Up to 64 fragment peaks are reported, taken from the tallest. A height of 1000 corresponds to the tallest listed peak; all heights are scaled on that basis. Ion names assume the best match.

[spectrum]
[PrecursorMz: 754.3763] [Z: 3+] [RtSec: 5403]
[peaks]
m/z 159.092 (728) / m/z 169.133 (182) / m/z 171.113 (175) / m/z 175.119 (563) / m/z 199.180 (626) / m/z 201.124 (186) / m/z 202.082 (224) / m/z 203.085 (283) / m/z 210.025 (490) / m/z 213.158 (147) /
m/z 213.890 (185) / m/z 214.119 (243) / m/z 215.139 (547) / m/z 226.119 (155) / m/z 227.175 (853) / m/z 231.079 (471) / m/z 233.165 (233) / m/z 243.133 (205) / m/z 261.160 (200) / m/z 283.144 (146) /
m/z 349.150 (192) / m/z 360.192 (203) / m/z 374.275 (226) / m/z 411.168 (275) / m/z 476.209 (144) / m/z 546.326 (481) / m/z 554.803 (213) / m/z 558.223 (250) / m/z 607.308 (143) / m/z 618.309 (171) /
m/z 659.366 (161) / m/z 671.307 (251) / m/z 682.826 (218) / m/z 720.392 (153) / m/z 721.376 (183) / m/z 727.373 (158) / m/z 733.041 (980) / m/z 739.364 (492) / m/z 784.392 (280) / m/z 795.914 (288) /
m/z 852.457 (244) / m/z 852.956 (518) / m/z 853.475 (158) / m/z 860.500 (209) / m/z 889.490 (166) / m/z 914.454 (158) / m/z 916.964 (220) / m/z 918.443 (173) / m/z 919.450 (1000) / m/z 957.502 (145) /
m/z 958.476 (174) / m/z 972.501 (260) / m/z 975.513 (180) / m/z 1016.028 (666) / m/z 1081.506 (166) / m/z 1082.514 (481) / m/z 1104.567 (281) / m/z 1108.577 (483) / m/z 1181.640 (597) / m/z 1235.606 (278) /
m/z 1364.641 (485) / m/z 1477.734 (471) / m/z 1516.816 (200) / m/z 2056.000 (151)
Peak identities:
- 374.275: y3 +KVK
- 546.326: y5 +GD
- 860.500: y7 +WK
- 975.513: y8 +D
- 1104.567: y9 +E
- 1235.606: y10 +M
- 618.309: y10++
- 1364.641: y11 +E
- 682.826: y11++
- 1477.734: y12 +I
- 739.364: y12++
- 795.914: y13++ +L
- 852.457: y14++ +L
- 916.964: y15++ +E
- 1016.028: y17++ +PT
- 231.079: b2 +(ac)-MG
- 558.223: b5 +PTE
- 671.307: b6 +L
- 784.392: b7 +L
- 957.502: y8-H2O
- 411.168: b4-H2O
- 203.085: a2
- 159.092: immonium W
Peptide call: (ac)-MGPTELLIEMEDWKGDKVK
Reliability: 99%
Alternative assignments: none
Chemical formula: C100H161N23O32S2
Matched intensity: 38%
Protein match: Fibrinogen beta chain (FGB, P02675)
Residues: 335-353
Neutral mass: 2260.107 Da
Residues whose order the peaks leave open: M1-G2, P3-T4, W13-K14, G15-D16, K17-K19

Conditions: Biological source: Homo sapiens. Sample conditions: material: lung tissue; clinical group: adjacent non-malignant lung tissue; method: nanoLC-MS/MS, Q Exactive Plus, data-dependent, label-free. The protein sample was treated with trypsin for digestion. Fragmentation by HCD.